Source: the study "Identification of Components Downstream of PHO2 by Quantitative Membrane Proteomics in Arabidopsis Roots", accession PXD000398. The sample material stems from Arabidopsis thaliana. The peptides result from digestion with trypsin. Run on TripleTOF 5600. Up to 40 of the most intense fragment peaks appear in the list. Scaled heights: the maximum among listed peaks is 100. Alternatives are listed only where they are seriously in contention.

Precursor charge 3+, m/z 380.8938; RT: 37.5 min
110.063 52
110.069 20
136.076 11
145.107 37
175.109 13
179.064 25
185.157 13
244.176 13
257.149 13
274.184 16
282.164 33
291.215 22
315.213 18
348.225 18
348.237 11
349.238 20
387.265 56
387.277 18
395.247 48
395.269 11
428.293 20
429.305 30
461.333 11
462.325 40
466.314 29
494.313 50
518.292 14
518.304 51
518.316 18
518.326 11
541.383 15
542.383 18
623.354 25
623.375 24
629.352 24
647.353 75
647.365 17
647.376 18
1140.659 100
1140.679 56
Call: (+144.10)-HLVEMLVR
Certainty: almost certain
Modifications: an iTRAQ 4-plex tag on the N-terminus | Molecular formula: C48[13C]3H89N14[15N]O12S | Matched intensity: 48% | Bonds covered: 6 of 7 | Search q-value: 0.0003 | Neutral mass: 1139.660 Da | Order taken from the database: V7-R8
Assignments:
110.063 52 unassigned
110.069 20 H immonium
136.076 11 unassigned
145.107 37 intact tag
175.109 13 unassigned
179.064 25 unassigned
185.157 13 unassigned
244.176 13 unassigned
257.149 13 unassigned
274.184 16 y2
282.164 33 b1
291.215 22 unassigned
315.213 18 unassigned
348.225 18 unassigned
348.237 11 unassigned
349.238 20 unassigned
387.265 56 y3
387.277 18 unassigned
395.247 48 b2
395.269 11 unassigned
428.293 20 unassigned
429.305 30 unassigned
461.333 11 unassigned
462.325 40 unassigned
466.314 29 a3
494.313 50 b3
518.292 14 unassigned
518.304 51 y4
518.316 18 unassigned
518.326 11 unassigned
541.383 15 unassigned
542.383 18 unassigned
623.354 25 b4
623.375 24 unassigned
629.352 24 unassigned
647.353 75 y5
647.365 17 unassigned
647.376 18 unassigned
1140.659 100 p
1140.679 56 unassigned